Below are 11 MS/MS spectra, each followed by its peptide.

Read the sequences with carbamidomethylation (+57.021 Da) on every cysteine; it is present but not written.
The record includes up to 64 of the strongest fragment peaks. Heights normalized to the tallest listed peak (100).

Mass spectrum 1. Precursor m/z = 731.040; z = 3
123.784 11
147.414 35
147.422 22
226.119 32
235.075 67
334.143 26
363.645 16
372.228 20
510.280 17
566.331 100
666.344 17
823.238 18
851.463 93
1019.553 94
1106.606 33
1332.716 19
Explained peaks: 372.23: y3, 566.33: y5, 851.46: y8, 1019.55: y10, 510.28: y10^2, 235.08: b2, 334.14: b3, 226.12: int. PQ
First choice: SM[Oxidation]VISASPAPQSPAPSTPPPQK (prob. 90%)
Formula: C95H155N25O32S
Share of listed intensity explained: 72%
Order taken from the database: S1-M2, I4-S12, P13-A14, P15-T17, P20-K22

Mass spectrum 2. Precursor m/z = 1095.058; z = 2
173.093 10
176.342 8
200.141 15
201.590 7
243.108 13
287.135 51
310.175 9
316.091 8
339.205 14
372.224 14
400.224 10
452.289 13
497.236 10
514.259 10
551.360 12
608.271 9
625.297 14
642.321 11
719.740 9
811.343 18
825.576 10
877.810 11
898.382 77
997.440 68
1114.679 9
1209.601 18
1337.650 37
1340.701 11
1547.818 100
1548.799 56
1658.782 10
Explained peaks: 310.18: y2, 811.34: y6, 898.38: y7, 997.44: y8, 1209.60: y10, 1337.65: y11, 1547.82: y13, 173.09: b2, 287.14: b3, 400.22: b4, 514.26: b5, 642.32: b6, 497.24: b5-17, 625.30: b6-17, 372.22: a4, 243.11: int. NQ, 339.21: int. QPI, 452.29: int. PIQI
First choice: TANINQPIQIVVSNEEEYK (prob. 99%)
Formula: C95H153N25O34
Share of listed intensity explained: 74%
Order taken from the database: T1-A2, P7-I8, I10-V11, N14-E17, Y18-K19

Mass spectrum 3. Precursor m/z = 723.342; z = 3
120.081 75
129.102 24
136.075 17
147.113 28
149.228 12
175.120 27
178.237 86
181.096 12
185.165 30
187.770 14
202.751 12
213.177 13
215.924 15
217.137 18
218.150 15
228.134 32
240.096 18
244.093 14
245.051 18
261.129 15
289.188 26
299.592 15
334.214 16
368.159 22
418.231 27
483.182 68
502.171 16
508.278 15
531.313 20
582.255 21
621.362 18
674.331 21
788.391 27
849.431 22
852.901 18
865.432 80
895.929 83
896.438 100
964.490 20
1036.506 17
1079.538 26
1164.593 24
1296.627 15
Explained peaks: 147.11: y1, 218.15: y2, 289.19: y3, 418.23: y4, 531.31: y5, 1296.63: y11, 228.13: b2, 129.10: y1-18, 120.08: F immonium
First choice: VQEADESLNFDEM[Oxidation]ILEAAK (prob. 90%)
Formula: C92H146N22O36S
Share of listed intensity explained: 22%
Order taken from the database: V1-Q2, E3-L8, N9-I14

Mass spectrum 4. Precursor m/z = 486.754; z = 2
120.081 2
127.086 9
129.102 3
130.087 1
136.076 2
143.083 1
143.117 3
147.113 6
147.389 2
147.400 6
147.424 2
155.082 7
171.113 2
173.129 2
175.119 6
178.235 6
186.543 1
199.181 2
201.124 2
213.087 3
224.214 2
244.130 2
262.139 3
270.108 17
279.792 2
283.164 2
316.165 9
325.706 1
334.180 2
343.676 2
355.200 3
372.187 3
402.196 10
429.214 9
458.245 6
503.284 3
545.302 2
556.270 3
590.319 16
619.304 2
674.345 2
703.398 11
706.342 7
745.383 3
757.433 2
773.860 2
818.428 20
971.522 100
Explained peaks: 147.11: y1, 262.14: y2, 503.28: y4, 590.32: y5, 703.40: y6, 818.43: y7, 458.25: y8^2, 155.08: b2, 270.11: b3, 129.10: y1-18, 130.09: y1-17, 244.13: y2-18, 372.19: y3-18, 127.09: a2
First choice: GPDLSLQDK (prob. 99%)
Formula: C41H69N11O16
Share of listed intensity explained: 34%
Order taken from the database: L6-Q7

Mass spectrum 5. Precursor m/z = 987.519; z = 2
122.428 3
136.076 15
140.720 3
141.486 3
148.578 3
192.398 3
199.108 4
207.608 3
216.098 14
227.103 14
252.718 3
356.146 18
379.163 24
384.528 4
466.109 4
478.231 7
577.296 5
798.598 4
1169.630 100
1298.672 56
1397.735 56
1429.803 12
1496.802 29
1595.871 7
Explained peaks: 1169.63: y10, 1298.67: y11, 1397.74: y12, 1496.80: y13, 1595.87: y14, 216.10: b2, 379.16: b3, 478.23: b4, 577.30: b5, 199.11: int. EP-28, 227.10: int. EP, 136.08: Y immonium
First choice: NTYVVVEPNIESQVLNR (prob. 90%)
Formula: C86H140N24O29
Share of listed intensity explained: 84%
Order taken from the database: N1-T2, P8-R17

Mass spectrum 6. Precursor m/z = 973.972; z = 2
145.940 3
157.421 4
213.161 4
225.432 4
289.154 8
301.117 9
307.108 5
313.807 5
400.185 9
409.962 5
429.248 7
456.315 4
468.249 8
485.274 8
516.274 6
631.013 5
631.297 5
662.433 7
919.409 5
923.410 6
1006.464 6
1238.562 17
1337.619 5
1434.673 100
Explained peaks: 429.25: y4, 516.27: y5, 631.30: y6, 923.41: y8, 1238.56: y11, 1337.62: y12, 1434.67: y13, 400.19: b4, 301.12: int. GDQ
First choice: VGDQLPVSDLYEDSPANK (prob. 90%)
Formula: C84H131N21O32
Share of listed intensity explained: 67%
Order taken from the database: V1-Q4, S8-L10, Y11-E12, P15-K18

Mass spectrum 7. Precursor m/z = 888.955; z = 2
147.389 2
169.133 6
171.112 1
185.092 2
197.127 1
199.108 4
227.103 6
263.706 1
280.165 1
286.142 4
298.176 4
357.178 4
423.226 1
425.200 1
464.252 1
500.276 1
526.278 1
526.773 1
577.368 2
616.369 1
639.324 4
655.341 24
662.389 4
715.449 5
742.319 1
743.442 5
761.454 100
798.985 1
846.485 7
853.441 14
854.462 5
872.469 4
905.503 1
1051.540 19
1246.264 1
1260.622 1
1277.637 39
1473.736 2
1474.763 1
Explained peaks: 655.34: y6, 853.44: y8, 1051.54: y10, 526.28: y10^2, 1277.64: y12, 639.32: y12^2, 500.28: b5, 1260.62: y12-17, 185.09: b2-18, 286.14: b3-18, 280.17: int. TPV-18, 298.18: int. TPV, 423.23: int. PVPE, 425.20: int. PEPT, 464.25: int. PTPPA
First choice: TTTPVPEPTPTPPANEK (prob. 90%)
Formula: C78H125N19O28
Share of listed intensity explained: 41%
Order taken from the database: T1-V5, P6-E7, P8-T9, P10-T11, P12-K17

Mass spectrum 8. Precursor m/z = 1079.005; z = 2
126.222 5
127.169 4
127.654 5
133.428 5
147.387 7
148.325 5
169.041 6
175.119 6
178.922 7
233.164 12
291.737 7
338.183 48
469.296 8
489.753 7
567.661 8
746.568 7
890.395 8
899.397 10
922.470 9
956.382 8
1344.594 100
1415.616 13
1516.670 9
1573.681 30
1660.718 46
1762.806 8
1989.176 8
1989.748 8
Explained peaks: 175.12: y1, 338.18: y2, 1344.59: y11, 1415.62: y12, 1516.67: y13, 1573.68: y14, 1660.72: y15, 899.40: y16^2, 890.40: y16-18^2, 233.16: a2
First choice: FIVHSGTAPAFLTCSDDYR (prob. 90%)
Formula: C96H141N25O30S
Share of listed intensity explained: 70%
Order taken from the database: F1-V3, P9-D17

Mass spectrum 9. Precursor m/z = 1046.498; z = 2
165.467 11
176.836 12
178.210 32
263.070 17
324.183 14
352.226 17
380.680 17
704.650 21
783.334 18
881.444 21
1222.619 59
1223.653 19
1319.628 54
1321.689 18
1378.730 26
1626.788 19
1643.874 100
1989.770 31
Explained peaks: 881.44: y8, 1321.69: y12, 1378.73: y13, 1643.87: y16, 263.07: int. M[Oxidation]D
First choice: GEM[Oxidation]DPPAGVLDIGTFDSNLK (prob. 90%)
Formula: C90H142N22O33S
Share of listed intensity explained: 36%
Order taken from the database: G1-D4, P5-A7, V9-I12, G13-K20

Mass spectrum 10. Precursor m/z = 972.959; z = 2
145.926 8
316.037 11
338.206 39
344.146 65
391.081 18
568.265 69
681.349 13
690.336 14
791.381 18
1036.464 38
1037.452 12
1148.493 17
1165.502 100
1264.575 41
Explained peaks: 690.34: y5, 791.38: y6, 1036.46: y8, 1165.50: y9, 1264.58: y10, 338.21: b3, 568.27: b5, 681.35: b6, 1148.49: y9-17, 344.15: int. LDD
First choice: [Gln->pyro-Glu]-QILDDLVENMTSNQWR (prob. 90%)
Formula: C83H129N23O29S
Share of listed intensity explained: 89%
Order taken from the database: Q1-L3, N9-M10, S12-R16

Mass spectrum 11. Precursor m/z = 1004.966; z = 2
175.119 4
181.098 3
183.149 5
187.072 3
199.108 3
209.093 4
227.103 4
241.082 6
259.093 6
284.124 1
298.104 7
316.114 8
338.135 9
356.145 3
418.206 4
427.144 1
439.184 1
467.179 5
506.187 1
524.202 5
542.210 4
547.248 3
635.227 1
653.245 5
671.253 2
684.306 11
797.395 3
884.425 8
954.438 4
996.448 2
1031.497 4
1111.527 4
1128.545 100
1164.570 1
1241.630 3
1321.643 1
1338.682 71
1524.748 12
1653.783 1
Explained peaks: 175.12: y1, 418.21: y3, 547.25: y4, 684.31: y5, 797.40: y6, 884.43: y7, 1031.50: y8, 1128.55: y9, 1241.63: y10, 1338.68: y11, 1524.75: y13, 1653.78: y14, 227.10: b2, 356.15: b3, 542.21: b5, 671.25: b6, 1111.53: y9-17, 1321.64: y11-17, 209.09: b2-18, 338.14: b3-18, 467.18: b4-18, 524.20: b5-18, 653.25: b6-18, 199.11: a2, 996.45: p-17^2, 187.07: int. EG, 241.08: int. EE-18, 259.09: int. EE, 284.12: int. GEP, 298.10: int. EEG-18, 316.11: int. EEG
First choice: EPEEGEPIPFSIHEQDR (prob. 99%)
Formula: C87H129N23O32
Share of listed intensity explained: 95%
Order taken from the database: E1-P2, Q15-D16

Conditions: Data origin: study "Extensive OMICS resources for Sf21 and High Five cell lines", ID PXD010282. Species listed for the study: Spodoptera frugiperda and Trichoplusia ni. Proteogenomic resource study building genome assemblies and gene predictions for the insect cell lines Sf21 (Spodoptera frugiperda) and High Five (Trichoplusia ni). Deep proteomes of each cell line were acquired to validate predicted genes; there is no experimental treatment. Cleaved with trypsin. Multiply charged fragments may be listed at their singly charged m/z, since the data were charge-deconvoluted.